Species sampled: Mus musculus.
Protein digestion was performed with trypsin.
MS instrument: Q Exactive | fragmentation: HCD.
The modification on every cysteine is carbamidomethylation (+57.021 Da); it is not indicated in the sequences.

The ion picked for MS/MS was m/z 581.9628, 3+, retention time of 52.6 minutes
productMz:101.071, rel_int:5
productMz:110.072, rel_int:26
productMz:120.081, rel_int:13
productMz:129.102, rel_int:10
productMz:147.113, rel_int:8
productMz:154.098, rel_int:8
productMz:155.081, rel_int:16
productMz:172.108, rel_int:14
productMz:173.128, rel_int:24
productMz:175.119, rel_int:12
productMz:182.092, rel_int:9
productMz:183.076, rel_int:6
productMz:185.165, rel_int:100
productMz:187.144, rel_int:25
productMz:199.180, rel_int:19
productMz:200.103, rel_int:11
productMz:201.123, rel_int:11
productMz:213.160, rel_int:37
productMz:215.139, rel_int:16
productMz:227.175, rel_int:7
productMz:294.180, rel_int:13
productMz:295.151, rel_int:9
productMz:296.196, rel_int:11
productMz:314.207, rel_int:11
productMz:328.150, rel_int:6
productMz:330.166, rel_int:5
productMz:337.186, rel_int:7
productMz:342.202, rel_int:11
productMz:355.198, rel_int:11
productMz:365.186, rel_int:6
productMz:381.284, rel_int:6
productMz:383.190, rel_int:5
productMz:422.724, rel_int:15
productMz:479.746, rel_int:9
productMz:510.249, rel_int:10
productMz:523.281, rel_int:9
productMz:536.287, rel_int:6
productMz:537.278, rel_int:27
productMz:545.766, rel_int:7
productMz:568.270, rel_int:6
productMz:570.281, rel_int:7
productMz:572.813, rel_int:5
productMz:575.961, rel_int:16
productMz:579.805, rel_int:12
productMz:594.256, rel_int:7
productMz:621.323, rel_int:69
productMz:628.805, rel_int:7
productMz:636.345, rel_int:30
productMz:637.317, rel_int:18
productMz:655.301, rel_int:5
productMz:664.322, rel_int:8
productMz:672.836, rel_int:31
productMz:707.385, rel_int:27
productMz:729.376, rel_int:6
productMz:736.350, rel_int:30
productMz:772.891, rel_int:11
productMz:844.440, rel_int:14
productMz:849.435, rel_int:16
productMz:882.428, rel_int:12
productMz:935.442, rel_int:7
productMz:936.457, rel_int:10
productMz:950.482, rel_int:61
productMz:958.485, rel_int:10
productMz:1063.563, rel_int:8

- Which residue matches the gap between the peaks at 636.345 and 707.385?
  The residue matching the gap of 71.040 is alanine (A), residue mass 71.037.

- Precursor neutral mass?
  The value is 1742.867 Da, the product of (m/z − 1.00728) and 3.

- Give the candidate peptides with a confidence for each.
  QASLADSLNHAVGFASR (near certain)

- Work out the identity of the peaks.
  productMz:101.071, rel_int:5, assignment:a1
productMz:110.072, rel_int:26, assignment:imm H
productMz:120.081, rel_int:13, assignment:imm F
productMz:129.102, rel_int:10, assignment:n/a
productMz:147.113, rel_int:8, assignment:n/a
productMz:154.098, rel_int:8, assignment:n/a
productMz:155.081, rel_int:16, assignment:n/a
productMz:172.108, rel_int:14, assignment:a2
productMz:173.128, rel_int:24, assignment:n/a
productMz:175.119, rel_int:12, assignment:y1
productMz:182.092, rel_int:9, assignment:b2-18
productMz:183.076, rel_int:6, assignment:b2-17
productMz:185.165, rel_int:100, assignment:n/a
productMz:187.144, rel_int:25, assignment:n/a
productMz:199.180, rel_int:19, assignment:n/a
productMz:200.103, rel_int:11, assignment:b2
productMz:201.123, rel_int:11, assignment:n/a
productMz:213.160, rel_int:37, assignment:n/a
productMz:215.139, rel_int:16, assignment:n/a
productMz:227.175, rel_int:7, assignment:n/a
productMz:294.180, rel_int:13, assignment:n/a
productMz:295.151, rel_int:9, assignment:n/a
productMz:296.196, rel_int:11, assignment:n/a
productMz:314.207, rel_int:11, assignment:n/a
productMz:328.150, rel_int:6, assignment:n/a
productMz:330.166, rel_int:5, assignment:n/a
productMz:337.186, rel_int:7, assignment:n/a
productMz:342.202, rel_int:11, assignment:n/a
productMz:355.198, rel_int:11, assignment:n/a
productMz:365.186, rel_int:6, assignment:n/a
productMz:381.284, rel_int:6, assignment:n/a
productMz:383.190, rel_int:5, assignment:b4-17
productMz:422.724, rel_int:15, assignment:y8(2+)
productMz:479.746, rel_int:9, assignment:y9(2+)
productMz:510.249, rel_int:10, assignment:b10-18(2+)
productMz:523.281, rel_int:9, assignment:n/a
productMz:536.287, rel_int:6, assignment:y10(2+)
productMz:537.278, rel_int:27, assignment:y5
productMz:545.766, rel_int:7, assignment:b11-18(2+)
productMz:568.270, rel_int:6, assignment:b6-18
productMz:570.281, rel_int:7, assignment:n/a
productMz:572.813, rel_int:5, assignment:n/a
productMz:575.961, rel_int:16, assignment:precursor-18(3+)
productMz:579.805, rel_int:12, assignment:y11(2+)
productMz:594.256, rel_int:7, assignment:n/a
productMz:621.323, rel_int:69, assignment:n/a
productMz:628.805, rel_int:7, assignment:y12-17(2+)
productMz:636.345, rel_int:30, assignment:y6
productMz:637.317, rel_int:18, assignment:y12(2+)
productMz:655.301, rel_int:5, assignment:b7-18
productMz:664.322, rel_int:8, assignment:y13-17(2+)
productMz:672.836, rel_int:31, assignment:y13(2+)
productMz:707.385, rel_int:27, assignment:y7
productMz:729.376, rel_int:6, assignment:y14(2+)
productMz:736.350, rel_int:30, assignment:n/a
productMz:772.891, rel_int:11, assignment:y15(2+)
productMz:844.440, rel_int:14, assignment:y8
productMz:849.435, rel_int:16, assignment:n/a
productMz:882.428, rel_int:12, assignment:b9-18
productMz:935.442, rel_int:7, assignment:n/a
productMz:936.457, rel_int:10, assignment:n/a
productMz:950.482, rel_int:61, assignment:n/a
productMz:958.485, rel_int:10, assignment:y9
productMz:1063.563, rel_int:8, assignment:n/a

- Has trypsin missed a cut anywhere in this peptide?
  It has none.

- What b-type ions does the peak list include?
  b2.